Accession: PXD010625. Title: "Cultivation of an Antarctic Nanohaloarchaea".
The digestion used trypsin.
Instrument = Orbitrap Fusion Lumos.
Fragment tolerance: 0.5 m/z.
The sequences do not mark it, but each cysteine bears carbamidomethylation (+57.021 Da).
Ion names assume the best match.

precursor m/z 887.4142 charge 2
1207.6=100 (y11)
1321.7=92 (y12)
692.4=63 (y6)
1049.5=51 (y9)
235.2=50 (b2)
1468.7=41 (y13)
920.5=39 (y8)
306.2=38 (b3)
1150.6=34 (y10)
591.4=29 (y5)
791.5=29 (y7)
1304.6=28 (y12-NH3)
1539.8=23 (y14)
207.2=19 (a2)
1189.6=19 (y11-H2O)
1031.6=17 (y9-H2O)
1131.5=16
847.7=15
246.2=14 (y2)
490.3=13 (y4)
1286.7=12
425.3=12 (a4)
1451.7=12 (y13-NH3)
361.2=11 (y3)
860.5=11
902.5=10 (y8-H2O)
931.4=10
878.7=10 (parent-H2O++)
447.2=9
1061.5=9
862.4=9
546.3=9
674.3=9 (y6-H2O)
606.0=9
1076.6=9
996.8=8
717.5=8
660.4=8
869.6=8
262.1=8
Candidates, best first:
#1 YAAFNGTEEVTTEDVK (near certain, 99%)
Theoretical neutral mass: 1772.8105 Da; Matched intensity: 83%; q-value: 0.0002